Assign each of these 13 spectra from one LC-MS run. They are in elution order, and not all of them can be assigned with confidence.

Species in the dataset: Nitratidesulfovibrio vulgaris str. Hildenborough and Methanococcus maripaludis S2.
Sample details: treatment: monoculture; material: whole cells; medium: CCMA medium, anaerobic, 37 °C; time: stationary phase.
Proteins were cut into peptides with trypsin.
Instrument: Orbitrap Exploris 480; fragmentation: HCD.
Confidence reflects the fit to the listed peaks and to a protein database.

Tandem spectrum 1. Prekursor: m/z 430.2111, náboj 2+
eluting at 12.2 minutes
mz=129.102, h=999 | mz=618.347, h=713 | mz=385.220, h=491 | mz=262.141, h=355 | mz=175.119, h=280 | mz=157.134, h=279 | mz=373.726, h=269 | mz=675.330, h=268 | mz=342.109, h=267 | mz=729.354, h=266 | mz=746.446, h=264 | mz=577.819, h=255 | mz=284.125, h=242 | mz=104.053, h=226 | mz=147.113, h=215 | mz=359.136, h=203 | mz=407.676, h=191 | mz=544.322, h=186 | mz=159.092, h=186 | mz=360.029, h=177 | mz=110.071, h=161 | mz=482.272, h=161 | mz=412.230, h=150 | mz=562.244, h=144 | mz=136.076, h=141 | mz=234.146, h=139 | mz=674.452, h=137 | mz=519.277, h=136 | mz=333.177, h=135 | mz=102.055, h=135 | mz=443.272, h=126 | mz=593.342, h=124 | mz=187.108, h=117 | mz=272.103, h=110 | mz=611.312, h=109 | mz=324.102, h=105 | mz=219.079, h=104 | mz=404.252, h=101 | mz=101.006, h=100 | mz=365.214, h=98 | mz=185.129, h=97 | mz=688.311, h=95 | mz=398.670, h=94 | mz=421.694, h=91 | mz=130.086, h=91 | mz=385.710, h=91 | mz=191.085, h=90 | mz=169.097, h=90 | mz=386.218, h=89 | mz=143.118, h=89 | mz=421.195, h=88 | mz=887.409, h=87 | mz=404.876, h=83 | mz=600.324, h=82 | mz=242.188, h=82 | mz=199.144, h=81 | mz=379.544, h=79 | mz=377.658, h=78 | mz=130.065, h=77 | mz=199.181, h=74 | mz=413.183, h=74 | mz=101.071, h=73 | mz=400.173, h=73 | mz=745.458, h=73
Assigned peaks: -
Leading candidate: unidentified

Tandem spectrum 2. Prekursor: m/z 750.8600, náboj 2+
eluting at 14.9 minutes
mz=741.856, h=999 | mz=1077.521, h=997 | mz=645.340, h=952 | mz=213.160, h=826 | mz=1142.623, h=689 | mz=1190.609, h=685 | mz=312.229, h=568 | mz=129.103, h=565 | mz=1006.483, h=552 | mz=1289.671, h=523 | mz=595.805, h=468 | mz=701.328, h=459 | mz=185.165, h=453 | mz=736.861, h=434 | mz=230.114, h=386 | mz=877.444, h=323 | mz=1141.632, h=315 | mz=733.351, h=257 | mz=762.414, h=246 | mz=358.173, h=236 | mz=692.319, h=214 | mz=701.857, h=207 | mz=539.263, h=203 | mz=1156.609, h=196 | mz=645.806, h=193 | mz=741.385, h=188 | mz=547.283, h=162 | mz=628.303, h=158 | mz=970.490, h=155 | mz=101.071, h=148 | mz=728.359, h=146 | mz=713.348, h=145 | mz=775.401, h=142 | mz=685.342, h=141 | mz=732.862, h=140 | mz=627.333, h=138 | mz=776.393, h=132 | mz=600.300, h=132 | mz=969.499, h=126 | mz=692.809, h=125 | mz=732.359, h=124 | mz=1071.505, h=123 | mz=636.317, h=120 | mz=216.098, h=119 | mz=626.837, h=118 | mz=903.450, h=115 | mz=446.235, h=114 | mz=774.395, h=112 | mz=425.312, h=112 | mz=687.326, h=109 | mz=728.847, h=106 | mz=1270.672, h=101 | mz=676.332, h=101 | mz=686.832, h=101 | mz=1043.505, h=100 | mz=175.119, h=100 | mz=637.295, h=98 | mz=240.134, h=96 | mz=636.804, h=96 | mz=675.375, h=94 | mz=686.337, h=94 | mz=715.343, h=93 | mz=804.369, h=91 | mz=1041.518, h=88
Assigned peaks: -
Leading candidate: no peptide assigned
Some peaks fit a peptide that may have been co-isolated: VIVLAEDSKTSPSR, charge 2, m/z 751.42; its peaks: 175.119 [y1] | 213.160 [b2] | 312.229 [b3] | 425.312 [b4] | 446.235 [y4] | 547.283 [y5] | 675.375 [y6] | 762.414 [y7] | 877.444 [y8] | 1006.483 [y9] | 1077.521 [y10] | 1190.609 [y11] | 1289.671 [y12]

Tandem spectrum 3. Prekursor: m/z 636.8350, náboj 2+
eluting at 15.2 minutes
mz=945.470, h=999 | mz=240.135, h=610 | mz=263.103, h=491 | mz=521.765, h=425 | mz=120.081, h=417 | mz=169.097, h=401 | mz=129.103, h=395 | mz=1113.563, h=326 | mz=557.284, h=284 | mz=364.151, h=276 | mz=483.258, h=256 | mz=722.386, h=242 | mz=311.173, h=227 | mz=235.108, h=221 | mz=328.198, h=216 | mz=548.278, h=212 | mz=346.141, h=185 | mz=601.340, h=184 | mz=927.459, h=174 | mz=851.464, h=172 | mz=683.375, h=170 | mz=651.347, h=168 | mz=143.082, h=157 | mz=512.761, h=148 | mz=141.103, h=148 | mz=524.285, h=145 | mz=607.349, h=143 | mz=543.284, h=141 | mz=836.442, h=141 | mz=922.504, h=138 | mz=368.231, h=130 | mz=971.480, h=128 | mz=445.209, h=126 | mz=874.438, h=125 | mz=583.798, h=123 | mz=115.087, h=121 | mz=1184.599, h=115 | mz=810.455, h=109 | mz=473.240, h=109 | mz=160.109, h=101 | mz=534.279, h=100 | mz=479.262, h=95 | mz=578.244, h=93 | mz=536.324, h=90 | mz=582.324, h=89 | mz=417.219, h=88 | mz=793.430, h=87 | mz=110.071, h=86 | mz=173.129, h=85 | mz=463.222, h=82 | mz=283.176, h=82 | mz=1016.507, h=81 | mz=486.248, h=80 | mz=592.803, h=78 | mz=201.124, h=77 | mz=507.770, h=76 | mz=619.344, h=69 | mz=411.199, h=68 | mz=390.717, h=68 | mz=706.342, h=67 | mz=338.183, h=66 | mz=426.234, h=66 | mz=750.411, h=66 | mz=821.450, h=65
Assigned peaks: -
Leading candidate: no peptide assigned

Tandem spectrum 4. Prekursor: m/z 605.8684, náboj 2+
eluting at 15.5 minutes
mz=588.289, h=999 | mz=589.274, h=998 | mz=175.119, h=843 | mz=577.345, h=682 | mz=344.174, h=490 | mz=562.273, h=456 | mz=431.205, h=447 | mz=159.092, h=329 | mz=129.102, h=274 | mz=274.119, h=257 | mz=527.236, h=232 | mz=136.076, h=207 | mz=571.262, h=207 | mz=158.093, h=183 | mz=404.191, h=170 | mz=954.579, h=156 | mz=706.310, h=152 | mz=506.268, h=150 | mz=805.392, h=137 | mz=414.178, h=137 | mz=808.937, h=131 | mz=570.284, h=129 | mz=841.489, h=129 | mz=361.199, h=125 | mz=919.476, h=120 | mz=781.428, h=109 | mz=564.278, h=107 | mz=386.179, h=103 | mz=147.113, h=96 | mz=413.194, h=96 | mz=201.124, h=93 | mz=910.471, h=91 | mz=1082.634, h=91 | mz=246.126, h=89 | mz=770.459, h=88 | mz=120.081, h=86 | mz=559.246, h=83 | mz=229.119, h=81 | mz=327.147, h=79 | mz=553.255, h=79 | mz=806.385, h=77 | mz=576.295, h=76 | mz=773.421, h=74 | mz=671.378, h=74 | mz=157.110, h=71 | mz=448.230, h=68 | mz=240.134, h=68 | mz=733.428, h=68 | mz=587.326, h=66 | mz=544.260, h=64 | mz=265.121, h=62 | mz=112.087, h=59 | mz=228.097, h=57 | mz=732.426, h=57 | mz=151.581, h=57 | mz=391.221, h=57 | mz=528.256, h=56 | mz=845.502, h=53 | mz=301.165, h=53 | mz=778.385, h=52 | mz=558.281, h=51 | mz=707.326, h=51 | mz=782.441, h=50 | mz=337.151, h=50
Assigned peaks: -
Leading candidate: none found

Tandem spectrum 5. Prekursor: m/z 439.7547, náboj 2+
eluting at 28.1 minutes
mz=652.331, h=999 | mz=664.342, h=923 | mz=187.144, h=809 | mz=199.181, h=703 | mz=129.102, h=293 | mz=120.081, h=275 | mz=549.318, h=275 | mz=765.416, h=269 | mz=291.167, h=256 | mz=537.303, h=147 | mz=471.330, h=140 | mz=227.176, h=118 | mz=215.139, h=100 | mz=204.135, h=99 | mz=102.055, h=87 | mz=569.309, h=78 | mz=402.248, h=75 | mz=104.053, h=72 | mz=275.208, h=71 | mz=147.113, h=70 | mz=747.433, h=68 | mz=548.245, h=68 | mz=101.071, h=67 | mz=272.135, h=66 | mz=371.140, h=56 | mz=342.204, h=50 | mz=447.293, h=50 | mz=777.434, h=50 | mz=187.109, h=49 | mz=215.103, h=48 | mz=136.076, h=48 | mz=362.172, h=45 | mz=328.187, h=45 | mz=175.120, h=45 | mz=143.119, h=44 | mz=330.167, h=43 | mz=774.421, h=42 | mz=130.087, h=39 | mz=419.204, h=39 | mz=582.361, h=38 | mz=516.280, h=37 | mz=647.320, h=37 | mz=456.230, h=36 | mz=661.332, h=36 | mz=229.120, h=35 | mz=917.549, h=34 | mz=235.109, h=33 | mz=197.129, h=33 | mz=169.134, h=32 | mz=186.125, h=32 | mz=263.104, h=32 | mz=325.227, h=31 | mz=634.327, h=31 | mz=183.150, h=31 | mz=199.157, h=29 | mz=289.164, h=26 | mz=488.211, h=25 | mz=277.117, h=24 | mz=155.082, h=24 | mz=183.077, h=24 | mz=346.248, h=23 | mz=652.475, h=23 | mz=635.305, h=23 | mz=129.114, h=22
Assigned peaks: 147.113 [y1] | 204.135 [y2] | 291.167 [y3] | 537.303 [y5] | 652.331 [y6] | 765.416 [y7] | 227.176 [b2] | 342.204 [b3] | 129.102 [y1-18] | 130.087 [y1-17] | 186.125 [y2-18] | 187.109 [y2-17] | 634.327 [y6-18] | 635.305 [y6-17] | 199.181 [a2] | 215.103 [internal-DV] | 229.120 [internal-ID] | 235.109 [internal-FS] | 328.187 [internal-IDV] | 362.172 [internal-DVF] | 120.081 [F immonium]
Leading candidate: LIDVFSGK (0.90)
Modified residues: none; Chemical formula: C41H67N9O12; Protein: Anthranilate phosphoribosyltransferase (trpD, Q6LYI4); Taxon: Methanococcus maripaludis

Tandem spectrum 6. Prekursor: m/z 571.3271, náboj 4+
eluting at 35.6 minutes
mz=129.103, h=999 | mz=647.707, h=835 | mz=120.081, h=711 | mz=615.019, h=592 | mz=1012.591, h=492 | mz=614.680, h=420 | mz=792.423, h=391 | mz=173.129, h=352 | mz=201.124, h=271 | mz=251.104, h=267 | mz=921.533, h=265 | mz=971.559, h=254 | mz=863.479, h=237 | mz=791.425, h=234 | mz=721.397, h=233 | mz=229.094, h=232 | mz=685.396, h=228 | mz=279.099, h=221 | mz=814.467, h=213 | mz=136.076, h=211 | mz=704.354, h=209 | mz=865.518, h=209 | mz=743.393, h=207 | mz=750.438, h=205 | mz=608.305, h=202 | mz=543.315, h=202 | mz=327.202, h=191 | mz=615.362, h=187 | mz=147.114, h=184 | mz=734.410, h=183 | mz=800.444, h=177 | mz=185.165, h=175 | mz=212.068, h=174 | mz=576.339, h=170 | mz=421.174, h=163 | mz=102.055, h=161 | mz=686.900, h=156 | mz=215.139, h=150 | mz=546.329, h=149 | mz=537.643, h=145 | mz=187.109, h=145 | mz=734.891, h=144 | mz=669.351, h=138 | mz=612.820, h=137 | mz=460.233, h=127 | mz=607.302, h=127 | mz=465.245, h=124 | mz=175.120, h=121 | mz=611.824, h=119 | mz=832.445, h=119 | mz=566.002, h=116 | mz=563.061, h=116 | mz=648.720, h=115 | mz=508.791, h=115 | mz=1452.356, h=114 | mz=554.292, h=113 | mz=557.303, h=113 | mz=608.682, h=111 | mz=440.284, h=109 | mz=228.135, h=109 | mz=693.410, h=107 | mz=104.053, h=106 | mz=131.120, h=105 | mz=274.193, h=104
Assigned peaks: 147.114 [y1] | 704.354 [y6] | 832.445 [y7] | 508.791 [y9^2] | 750.438 [y13^2] | 814.467 [y14^2] | 543.315 [y14^3] | 576.339 [y15^3] | 921.533 [y16^2] | 614.680 [y16^3] | 647.707 [y17^3] | 685.396 [y18^3] | 229.094 [b2] | 129.103 [y1-18] | 201.124 [y2-17] | 212.068 [b2-17] | 327.202 [internal-NIV] | 102.055 [E immonium] | 615.019 [y16^3+i]
Leading candidate: NNIVDVQKLIEALKDEKNAK (0.95)
Modified residues: none; Chemical formula: C99H172N28O33; Protein: Uncharacterized protein MMP1471 (MMP1471, Q6LX81); Taxon: Methanococcus maripaludis

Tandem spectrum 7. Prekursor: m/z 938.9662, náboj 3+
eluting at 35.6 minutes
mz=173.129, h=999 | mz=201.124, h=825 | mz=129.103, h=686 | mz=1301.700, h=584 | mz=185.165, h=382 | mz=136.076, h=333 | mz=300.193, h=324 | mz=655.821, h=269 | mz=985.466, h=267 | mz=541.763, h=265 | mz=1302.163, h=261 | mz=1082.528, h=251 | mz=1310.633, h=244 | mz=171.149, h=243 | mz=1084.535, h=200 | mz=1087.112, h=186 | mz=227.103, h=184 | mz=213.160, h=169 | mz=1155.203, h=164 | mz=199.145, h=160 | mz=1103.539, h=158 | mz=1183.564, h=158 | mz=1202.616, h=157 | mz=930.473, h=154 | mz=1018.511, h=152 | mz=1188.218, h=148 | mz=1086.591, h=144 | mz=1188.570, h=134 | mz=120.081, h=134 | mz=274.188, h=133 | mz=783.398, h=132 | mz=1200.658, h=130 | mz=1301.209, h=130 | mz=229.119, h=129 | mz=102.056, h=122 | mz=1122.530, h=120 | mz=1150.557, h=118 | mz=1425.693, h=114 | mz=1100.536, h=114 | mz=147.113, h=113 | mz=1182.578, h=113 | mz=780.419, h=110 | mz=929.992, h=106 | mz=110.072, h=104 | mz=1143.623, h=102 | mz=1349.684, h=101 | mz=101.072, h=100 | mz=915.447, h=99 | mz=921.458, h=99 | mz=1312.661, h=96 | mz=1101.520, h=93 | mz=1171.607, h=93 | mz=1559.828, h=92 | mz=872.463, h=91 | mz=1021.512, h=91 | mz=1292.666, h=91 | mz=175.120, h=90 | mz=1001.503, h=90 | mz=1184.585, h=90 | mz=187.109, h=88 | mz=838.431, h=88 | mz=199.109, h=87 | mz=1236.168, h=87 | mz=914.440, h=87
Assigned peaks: -
Leading candidate: not identified

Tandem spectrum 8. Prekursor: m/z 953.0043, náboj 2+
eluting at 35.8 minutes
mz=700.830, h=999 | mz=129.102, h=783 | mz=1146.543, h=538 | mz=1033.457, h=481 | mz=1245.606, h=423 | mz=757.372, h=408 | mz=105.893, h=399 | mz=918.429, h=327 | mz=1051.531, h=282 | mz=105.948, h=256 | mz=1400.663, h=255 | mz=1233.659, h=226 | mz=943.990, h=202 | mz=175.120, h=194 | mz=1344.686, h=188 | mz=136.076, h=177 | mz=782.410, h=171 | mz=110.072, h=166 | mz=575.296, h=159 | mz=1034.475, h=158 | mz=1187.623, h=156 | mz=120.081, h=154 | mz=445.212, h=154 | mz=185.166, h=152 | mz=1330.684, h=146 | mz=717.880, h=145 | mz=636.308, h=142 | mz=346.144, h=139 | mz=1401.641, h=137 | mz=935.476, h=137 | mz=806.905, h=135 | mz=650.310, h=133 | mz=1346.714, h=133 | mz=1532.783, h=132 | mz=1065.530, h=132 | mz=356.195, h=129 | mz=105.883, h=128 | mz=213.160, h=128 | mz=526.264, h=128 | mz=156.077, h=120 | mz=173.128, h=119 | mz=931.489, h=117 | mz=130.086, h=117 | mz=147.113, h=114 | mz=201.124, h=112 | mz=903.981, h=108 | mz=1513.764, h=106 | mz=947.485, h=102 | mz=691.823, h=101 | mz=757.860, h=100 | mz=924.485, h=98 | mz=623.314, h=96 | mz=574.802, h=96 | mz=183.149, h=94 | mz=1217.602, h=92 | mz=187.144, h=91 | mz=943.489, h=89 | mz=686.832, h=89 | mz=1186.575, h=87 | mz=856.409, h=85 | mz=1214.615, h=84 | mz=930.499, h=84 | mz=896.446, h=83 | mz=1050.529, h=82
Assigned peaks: 175.120 [y1] | 575.296 [y5] | 717.880 [y13^2] | 782.410 [y14^2] | 896.446 [y16^2] | 213.160 [b2] | 1330.684 [b12] | 1532.783 [b14] | 356.195 [y3-17] | 1217.602 [y11-17] | 806.905 [b15-17^2] | 185.166 [a2] | 943.990 [p-18^2] | 120.081 [F immonium]
Leading candidate: LVEETVGRFLGEMAPTR (0.90)
Modified residues: none; Chemical formula: C83H137N23O26S; Protein: Small ribosomal subunit protein uS19 (rps19, Q6LX07); Taxon: Methanococcus maripaludis

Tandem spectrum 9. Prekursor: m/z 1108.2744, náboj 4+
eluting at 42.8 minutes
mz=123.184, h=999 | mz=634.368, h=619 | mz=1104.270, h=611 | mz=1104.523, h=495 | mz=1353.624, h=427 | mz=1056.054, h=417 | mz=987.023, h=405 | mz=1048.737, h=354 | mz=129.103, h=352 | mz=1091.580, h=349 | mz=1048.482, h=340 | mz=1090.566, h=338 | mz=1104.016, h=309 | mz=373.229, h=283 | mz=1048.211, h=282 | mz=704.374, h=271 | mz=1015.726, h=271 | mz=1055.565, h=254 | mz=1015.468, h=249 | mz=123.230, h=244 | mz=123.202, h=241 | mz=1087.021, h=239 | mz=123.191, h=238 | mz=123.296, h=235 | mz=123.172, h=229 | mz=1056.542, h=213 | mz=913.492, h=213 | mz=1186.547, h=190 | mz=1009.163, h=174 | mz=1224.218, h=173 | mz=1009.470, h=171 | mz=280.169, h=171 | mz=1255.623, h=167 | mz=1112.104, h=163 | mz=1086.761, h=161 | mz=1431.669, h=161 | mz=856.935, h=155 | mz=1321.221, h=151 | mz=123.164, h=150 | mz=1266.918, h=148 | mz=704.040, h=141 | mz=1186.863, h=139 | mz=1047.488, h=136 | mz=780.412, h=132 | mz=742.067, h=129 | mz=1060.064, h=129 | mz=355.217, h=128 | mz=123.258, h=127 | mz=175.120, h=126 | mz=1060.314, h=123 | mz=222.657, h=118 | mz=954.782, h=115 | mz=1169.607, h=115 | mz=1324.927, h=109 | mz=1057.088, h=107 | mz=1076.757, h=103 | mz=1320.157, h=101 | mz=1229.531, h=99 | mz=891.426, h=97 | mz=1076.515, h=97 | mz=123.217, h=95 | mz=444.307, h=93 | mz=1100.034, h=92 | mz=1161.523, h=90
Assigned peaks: -
Leading candidate: unidentified

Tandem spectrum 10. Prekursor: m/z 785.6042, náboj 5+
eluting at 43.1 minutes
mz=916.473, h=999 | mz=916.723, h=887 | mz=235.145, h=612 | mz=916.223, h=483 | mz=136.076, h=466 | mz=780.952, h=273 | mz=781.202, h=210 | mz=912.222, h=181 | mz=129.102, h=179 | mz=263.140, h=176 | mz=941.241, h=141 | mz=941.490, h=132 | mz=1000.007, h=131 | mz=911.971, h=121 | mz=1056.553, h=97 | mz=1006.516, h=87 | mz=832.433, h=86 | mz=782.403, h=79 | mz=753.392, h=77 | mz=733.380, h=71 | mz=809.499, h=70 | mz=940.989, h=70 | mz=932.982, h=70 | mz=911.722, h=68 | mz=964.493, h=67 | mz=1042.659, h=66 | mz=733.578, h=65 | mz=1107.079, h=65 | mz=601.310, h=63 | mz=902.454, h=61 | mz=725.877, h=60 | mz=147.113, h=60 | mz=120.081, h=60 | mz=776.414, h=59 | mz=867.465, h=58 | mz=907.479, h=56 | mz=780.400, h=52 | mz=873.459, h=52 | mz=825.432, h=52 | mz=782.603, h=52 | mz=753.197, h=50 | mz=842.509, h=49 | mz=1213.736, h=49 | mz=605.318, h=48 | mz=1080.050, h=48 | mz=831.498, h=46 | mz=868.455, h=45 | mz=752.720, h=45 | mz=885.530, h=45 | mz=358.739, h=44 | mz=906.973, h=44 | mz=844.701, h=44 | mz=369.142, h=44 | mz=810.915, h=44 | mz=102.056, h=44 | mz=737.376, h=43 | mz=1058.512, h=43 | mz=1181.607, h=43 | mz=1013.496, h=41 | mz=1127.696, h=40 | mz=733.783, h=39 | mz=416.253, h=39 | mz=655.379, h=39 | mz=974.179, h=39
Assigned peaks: -
Leading candidate: unidentified

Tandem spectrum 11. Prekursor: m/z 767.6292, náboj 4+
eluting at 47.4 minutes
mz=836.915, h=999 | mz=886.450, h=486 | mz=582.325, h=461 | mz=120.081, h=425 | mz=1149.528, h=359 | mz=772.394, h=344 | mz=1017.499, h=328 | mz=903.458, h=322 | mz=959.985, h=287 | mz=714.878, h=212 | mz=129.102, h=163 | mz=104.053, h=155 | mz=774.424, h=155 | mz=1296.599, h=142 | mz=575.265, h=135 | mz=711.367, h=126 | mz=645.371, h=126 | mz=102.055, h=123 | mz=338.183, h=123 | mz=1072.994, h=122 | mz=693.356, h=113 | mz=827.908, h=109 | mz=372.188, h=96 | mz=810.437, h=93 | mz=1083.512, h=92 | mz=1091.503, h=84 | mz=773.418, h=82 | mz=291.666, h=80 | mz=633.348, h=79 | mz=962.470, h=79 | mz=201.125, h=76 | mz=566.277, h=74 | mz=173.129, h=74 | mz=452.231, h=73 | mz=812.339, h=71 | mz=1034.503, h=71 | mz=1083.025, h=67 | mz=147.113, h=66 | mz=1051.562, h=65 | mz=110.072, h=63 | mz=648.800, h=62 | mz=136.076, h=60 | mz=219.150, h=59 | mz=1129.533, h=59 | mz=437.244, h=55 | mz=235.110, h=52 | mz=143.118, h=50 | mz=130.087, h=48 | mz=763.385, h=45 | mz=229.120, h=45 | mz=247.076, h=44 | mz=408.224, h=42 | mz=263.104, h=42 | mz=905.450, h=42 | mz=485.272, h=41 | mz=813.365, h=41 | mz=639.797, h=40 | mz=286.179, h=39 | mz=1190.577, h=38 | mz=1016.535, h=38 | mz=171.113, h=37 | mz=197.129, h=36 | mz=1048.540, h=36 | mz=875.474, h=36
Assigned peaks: 774.424 [y6] | 905.450 [y7] | 1034.503 [y8] | 566.277 [b14^3] | 1017.499 [b17^2] | 1072.994 [b18-18^2] | 102.055 [E immonium] | 104.053 [M immonium] | 110.072 [H immonium] | 136.076 [Y immonium] | 143.118 [K(ac) immonium]
Leading candidate: YGLK[Acetyl]ENEARAYDLMLHSEMWKSTPR (0.35); or [Acetyl]-YGLKENEARAYDLMLHSEMWKSTPR (0.15)
Positional isomers that this scan does not fully resolve.

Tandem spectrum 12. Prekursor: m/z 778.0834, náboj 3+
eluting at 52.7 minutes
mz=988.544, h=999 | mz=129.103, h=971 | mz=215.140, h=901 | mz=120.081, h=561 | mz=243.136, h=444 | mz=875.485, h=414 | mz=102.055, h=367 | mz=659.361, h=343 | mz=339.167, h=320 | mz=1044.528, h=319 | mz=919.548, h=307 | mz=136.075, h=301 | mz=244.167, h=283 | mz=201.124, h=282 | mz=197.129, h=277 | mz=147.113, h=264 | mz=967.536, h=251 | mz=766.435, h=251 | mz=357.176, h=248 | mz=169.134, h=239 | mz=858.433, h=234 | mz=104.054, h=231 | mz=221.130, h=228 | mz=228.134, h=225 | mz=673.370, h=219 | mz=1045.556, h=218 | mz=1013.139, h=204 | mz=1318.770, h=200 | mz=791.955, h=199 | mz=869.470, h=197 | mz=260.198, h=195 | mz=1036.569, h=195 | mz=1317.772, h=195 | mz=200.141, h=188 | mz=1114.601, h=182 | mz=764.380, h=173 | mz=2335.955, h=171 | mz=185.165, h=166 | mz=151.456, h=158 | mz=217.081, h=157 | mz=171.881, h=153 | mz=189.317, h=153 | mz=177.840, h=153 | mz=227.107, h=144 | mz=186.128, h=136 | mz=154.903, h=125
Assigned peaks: 147.113 [y1] | 260.198 [y2] | 919.548 [y8] | 1317.772 [y12] | 766.435 [y14^2] | 875.485 [y16^2] | 988.544 [y18^2] | 659.361 [y18^3] | 1045.556 [y19^2] | 243.136 [b2] | 357.176 [b3] | 129.103 [y1-18] | 1036.569 [y19-18^2] | 339.167 [b3-18] | 102.055 [a1] | 215.140 [a2] | 200.141 [internal-LN-28] | 201.124 [internal-IS] | 217.081 [internal-ES] | 228.134 [internal-LN] | 104.054 [M immonium] | 1318.770 [y12+i]
Leading candidate: ELNPESMTLDGLISTLKTELK (0.90)
Modified residues: none; Chemical formula: C101H174N24O36S; Protein: Conserved hypothetical archaeal protein (MMP1516, Q6LX37); Taxon: Methanococcus maripaludis

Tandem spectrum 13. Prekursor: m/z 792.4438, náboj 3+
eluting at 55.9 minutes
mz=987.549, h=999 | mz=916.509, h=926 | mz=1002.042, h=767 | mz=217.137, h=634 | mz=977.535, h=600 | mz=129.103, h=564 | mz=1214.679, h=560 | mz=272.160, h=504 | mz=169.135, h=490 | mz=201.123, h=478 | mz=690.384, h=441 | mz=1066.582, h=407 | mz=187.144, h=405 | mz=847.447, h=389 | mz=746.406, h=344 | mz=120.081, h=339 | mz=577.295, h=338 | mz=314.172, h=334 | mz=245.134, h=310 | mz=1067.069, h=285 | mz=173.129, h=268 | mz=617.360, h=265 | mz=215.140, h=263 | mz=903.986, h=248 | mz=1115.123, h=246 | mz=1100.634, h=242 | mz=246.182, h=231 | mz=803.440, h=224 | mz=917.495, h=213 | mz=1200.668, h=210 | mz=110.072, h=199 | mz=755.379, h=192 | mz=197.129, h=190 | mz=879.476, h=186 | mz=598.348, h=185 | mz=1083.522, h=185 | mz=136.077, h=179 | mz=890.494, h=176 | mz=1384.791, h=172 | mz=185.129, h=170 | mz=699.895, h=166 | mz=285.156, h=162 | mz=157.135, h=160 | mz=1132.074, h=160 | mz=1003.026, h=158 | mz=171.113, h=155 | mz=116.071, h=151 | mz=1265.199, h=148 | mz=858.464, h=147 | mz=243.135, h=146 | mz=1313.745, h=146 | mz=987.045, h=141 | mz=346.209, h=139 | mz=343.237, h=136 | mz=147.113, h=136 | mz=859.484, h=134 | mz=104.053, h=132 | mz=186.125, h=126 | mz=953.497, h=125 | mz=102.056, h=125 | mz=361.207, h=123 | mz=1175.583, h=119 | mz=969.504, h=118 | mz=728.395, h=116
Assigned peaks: 577.295 [y5] | 690.384 [y6] | 890.494 [y8] | 977.535 [y9] | 215.140 [b2] | 699.895 [b13^2] | 987.045 [b19^2] | 197.129 [b2-18] | 187.144 [a2] | 102.056 [E immonium]
Leading candidate: TIESVEKTLIANVSSLLSSEVR (0.85)
Modified residues: none; Chemical formula: C102H179N27O37; Protein: Conserved hypothetical archaeal protein (MMP0629, Q6LZJ8); Taxon: Methanococcus maripaludis
Likely co-fragmented peptide: TVAVNLAGIEGTLAAGK, charge 2, m/z 792.96; its peaks: 147.113 [y1] | 201.123 [b2] | 272.160 [b3] | 346.209 [y4] | 617.360 [y7] | 746.406 [y8] | 916.509 [y10] | 987.549 [y11] | 1100.634 [y12] | 1214.679 [y13] | 1313.745 [y14] | 1384.791 [y15]